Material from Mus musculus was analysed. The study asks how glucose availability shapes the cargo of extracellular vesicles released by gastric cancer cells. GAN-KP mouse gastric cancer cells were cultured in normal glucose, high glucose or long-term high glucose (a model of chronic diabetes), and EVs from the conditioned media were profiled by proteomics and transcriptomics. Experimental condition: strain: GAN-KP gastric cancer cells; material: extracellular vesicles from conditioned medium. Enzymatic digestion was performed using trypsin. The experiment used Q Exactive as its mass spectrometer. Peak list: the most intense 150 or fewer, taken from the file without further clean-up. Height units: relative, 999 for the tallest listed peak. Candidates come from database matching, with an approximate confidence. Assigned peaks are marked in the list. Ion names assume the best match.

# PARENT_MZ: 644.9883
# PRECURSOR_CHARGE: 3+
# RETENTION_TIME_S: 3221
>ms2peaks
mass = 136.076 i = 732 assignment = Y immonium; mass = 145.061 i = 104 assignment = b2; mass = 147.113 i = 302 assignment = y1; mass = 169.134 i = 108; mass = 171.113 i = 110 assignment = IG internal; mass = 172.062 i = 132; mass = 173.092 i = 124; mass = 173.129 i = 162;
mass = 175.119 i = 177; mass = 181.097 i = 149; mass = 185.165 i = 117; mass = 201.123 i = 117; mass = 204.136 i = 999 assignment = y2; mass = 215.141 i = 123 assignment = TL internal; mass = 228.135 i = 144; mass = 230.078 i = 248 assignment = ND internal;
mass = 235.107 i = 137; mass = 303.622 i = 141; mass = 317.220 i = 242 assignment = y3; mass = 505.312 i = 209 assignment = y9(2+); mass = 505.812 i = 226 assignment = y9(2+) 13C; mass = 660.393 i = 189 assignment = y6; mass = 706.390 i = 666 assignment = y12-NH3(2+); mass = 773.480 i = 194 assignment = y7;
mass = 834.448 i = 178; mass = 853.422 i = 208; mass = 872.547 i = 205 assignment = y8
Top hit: GSNDMQYQHVIETLIGK (confidence 99%)
Modified residues: none
Formula: C83H133N23O28S
Matched intensity: 71%
Cleavages seen: 8 of 16
Taxon: Mus musculus
Measured neutral mass: 1931.943 Da